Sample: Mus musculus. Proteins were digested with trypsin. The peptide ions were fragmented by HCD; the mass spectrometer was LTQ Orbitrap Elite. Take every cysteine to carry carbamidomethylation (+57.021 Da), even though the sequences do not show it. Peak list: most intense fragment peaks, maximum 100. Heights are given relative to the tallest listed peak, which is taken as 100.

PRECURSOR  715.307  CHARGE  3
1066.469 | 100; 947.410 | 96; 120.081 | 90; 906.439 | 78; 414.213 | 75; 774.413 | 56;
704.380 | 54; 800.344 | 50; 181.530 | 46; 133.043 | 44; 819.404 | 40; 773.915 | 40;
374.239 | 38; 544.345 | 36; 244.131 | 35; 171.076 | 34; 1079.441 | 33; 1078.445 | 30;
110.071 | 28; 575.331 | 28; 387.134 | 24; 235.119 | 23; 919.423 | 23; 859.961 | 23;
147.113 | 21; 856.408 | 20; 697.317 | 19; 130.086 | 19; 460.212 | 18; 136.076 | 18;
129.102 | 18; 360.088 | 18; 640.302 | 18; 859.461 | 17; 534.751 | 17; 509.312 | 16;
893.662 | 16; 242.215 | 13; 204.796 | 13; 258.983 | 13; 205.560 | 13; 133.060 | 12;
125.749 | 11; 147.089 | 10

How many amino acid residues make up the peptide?
17 amino acid residues.

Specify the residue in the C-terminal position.
The residue is lysine (K).

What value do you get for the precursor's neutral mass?
Taking the proton mass 1.00728 off the m/z and then multiplying by 3 gives 2142.899 Da.

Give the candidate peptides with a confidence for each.
LYHPECFMCSDCGLNLK 99%

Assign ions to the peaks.
  147.113 y1
  374.239 y3
  544.345 y5
  704.380 y6
  819.404 y7
  906.439 y8
  1066.469 y9
  414.213 b3
  640.302 b5
  800.344 b6
  947.410 b7
  1078.445 b8
  129.102 y1-H2O
  130.086 y1-NH3
  235.119 int(HP)
  387.134 int(PEC)
  110.071 Imm-H
  120.081 Imm-F
  133.043 Imm-C(cam)
  136.076 Imm-Y
  1079.441 b8+i

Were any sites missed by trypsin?
None present.

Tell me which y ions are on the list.
y1, y3, y5, y6, y7, y8 and y9.